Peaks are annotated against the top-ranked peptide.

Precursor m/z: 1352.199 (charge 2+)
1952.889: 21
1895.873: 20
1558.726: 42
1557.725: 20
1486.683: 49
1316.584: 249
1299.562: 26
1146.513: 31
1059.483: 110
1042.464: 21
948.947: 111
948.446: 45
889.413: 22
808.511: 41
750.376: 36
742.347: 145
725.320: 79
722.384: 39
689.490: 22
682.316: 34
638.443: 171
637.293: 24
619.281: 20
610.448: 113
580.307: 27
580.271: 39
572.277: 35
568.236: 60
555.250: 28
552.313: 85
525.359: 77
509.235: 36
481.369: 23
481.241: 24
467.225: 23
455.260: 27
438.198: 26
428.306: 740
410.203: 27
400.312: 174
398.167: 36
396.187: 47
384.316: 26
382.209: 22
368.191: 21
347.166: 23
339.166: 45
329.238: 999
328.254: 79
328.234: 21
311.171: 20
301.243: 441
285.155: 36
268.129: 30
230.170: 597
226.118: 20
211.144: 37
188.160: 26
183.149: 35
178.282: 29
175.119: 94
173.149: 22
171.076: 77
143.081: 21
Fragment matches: [(175.119, "y_1"), (347.166, "y_3"), (572.277, "y_5"), (742.347, "y_7"), (889.413, "y_8"), (1059.483, "y_10"), (1146.513, "y_11"), (1316.584, "y_13"), (1486.683, "y_15"), (1557.725, "y_16"), (1895.873, "y_20"), (948.446, "y_20^2"), (1952.889, "y_21"), (329.238, "b_1"), (428.306, "b_2"), (525.359, "b_3"), (638.443, "b_4"), (808.511, "b_6"), (555.250, "y_5-17"), (725.320, "y_7-17"), (1042.464, "y_10-17"), (1299.562, "y_13-17"), (301.243, "a_1"), (400.312, "a_2"), (610.448, "a_4"), (143.081, "AA internal"), (171.076, "P[Oxidation]G internal"), (183.149, "PL-28 internal"), (211.144, "PL internal"), (226.118, "PQ internal"), (268.129, "P[Oxidation]GP internal"), (339.166, "PP[Oxidation]GA internal"), (396.187, "P[Oxidation]GPQ internal"), (398.167, "PQGD internal"), (410.203, "PP[Oxidation]GAA internal"), (438.198, "P[Oxidation]GPP[Oxidation]G internal"), (467.225, "PP[Oxidation]GAAG internal"), (509.235, "P[Oxidation]GPP[Oxidation]GA internal"), (568.236, "P[Oxidation]GPQGD internal"), (230.170, "cleaved tag")]
Hits:
- [TMT6plex]-VVPLP[Oxidation]GPP[Oxidation]GAAGLP[Oxidation]GSP[Oxidation]GFP[Oxidation]GPQGDR (confidence 0.70)
- another sequence or form (confidence 0.30)

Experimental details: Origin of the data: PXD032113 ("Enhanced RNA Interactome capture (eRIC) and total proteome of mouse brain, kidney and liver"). This one is from Mus musculus. Digestion enzyme: trypsin. What were the spectra measured on? Orbitrap Fusion Lumos.